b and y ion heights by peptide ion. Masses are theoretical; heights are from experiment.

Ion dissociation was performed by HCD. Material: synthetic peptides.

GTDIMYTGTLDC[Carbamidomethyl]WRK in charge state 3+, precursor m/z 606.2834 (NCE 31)
```text
147.113|100% (y1)
159.076|19% (b2)
274.103|29% (b3)
303.214|8% (y2)
325.166|10% (y4^2+)
387.187|11% (b4)
439.221|7% (y6^2+)
489.745|2% (y7^2+)
518.256|15% (y8^2+)
568.779|24% (y9^2+)
649.324|23% (y4)
650.311|61% (y10^2+)
715.831|48% (y11^2+)
764.351|21% (y5)
772.373|2% (y12^2+)
829.887|18% (y13^2+)
877.435|19% (y6)
978.483|6% (y7)
1035.504|16% (y8)
1136.552|41% (y9)
1299.615|10% (y10)
```

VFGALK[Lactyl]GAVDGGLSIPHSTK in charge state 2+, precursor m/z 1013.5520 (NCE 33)
```text
147.113|4% (y1)
247.144|6% (b2)
248.160|1% (y2)
304.166|20% (b3)
335.193|9% (y3)
375.203|15% (b4)
472.251|5% (y4)
488.287|6% (b5)
569.304|100% (y5)
682.388|6% (y6)
688.403|6% (b6)
745.424|2% (b7)
769.420|6% (y7)
816.461|5% (b8)
882.504|2% (y8)
915.530|2% (b9)
939.526|3% (y9)
996.547|17% (y10)
1111.574|18% (y11)
1210.643|9% (y12)
1281.680|7% (y13)
1338.701|34% (y14)
1538.817|10% (y15)
1651.901|3% (y16)
```

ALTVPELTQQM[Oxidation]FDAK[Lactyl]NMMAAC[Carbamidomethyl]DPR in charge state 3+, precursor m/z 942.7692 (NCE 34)
```text
175.119|18% (y1)
185.128|12% (b2)
272.172|100% (y2)
286.176|20% (b3)
385.245|3% (b4)
724.424|1% (b7)
1228.624|2% (b11)
```

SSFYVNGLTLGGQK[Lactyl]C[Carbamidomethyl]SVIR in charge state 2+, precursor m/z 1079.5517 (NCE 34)
```text
175.071|8% (b2)
175.119|93% (y1)
288.203|40% (y2)
322.140|100% (b3)
387.271|16% (y3)
474.303|34% (y4)
485.203|58% (b4)
584.271|16% (b5)
755.336|14% (b7)
1019.530|27% (y8)
1076.552|84% (y9)
1196.595|16% (b12)
1460.789|60% (y13)
```

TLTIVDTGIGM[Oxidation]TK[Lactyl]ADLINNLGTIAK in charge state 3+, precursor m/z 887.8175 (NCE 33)
```text
147.113|35% (y1)
215.139|100% (b2)
218.150|30% (y2)
316.187|52% (b3)
331.234|12% (y3)
429.271|17% (b4)
432.282|15% (y4)
489.303|48% (y5)
528.339|10% (b5)
602.387|18% (y6)
643.366|9% (b6)
716.430|21% (y7)
744.414|8% (b7)
801.435|11% (b8)
830.473|92% (y8)
943.557|72% (y9)
1056.641|26% (y10)
1171.668|61% (y11)
1219.624|14% (b12)
1242.705|61% (y12)
1442.821|17% (y13)
1543.869|19% (y14)
```

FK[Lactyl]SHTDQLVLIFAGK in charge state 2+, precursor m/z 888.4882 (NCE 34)
```text
147.113|34% (y1)
204.134|65% (y2)
275.171|60% (y3)
348.192|23% (b2)
374.242|6% (y7^2+)
422.240|100% (y4)
435.224|11% (b3)
458.712|17% (b7^2+)
515.254|41% (b8^2+)
535.324|26% (y5)
564.788|45% (b9^2+)
572.283|8% (b4)
621.330|13% (b10^2+)
648.408|21% (y6)
671.380|13% (y12^2+)
673.330|10% (b5)
714.896|5% (y13^2+)
747.476|10% (y7)
788.357|14% (b6)
814.954|7% (y14^2+)
860.560|8% (y8)
916.416|33% (b7)
988.619|7% (y9)
1029.500|69% (b8)
1103.646|9% (y10)
1128.568|83% (b9)
1204.694|18% (y11)
1241.652|67% (b10)
1341.753|5% (y12)
1354.737|27% (b11)
1428.785|13% (y13)
1501.805|9% (b12)
```

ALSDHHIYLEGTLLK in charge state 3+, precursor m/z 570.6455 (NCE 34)
```text
147.113|73% (y1)
185.128|52% (b2)
187.144|4% (y3^2+)
260.197|51% (y2)
272.160|11% (b3)
331.156|6% (b6^2+)
373.281|18% (y3)
387.698|11% (b7^2+)
469.230|15% (b8^2+)
474.329|9% (y4)
524.246|7% (b5)
525.772|11% (b9^2+)
531.350|50% (y5)
593.845|31% (y10^2+)
618.804|7% (b11^2+)
660.393|60% (y6)
661.305|73% (b6)
662.375|54% (y11^2+)
719.888|7% (y12^2+)
763.404|84% (y13^2+)
773.477|63% (y7)
774.389|34% (b7)
819.946|14% (y14^2+)
936.540|100% (y8)
937.453|14% (b8)
1049.624|66% (y9)
1186.683|44% (y10)
```

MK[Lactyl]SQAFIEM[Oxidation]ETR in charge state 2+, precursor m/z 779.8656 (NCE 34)
```text
175.119|75% (y1)
276.167|22% (y2)
332.164|91% (b2)
405.209|9% (y3)
419.196|40% (b3)
552.245|9% (y4)
618.292|14% (b5)
681.287|27% (y5)
794.371|27% (y6)
878.444|27% (b7)
941.440|50% (y7)
1012.477|37% (y8)
1140.535|16% (y9)
1227.567|100% (y10)
```

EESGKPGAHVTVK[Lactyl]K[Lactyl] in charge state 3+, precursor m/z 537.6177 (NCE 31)
```text
110.071|100% (y1^2+)
219.134|1% (y1)
259.092|5% (b2)
266.124|6% (b5^2+)
310.187|5% (y4^2+)
403.146|1% (b4)
419.250|10% (y2)
428.250|11% (y6^2+)
447.209|4% (b9^2+)
492.280|12% (y8^2+)
518.318|2% (y3)
531.241|2% (b5)
540.806|29% (y9^2+)
604.854|5% (y10^2+)
619.366|24% (y4)
628.294|2% (b6)
633.364|2% (y11^2+)
676.880|12% (y12^2+)
685.315|1% (b7)
718.435|7% (y5)
741.402|3% (y13^2+)
893.411|3% (b9)
983.552|1% (y8)
1080.605|8% (y9)
```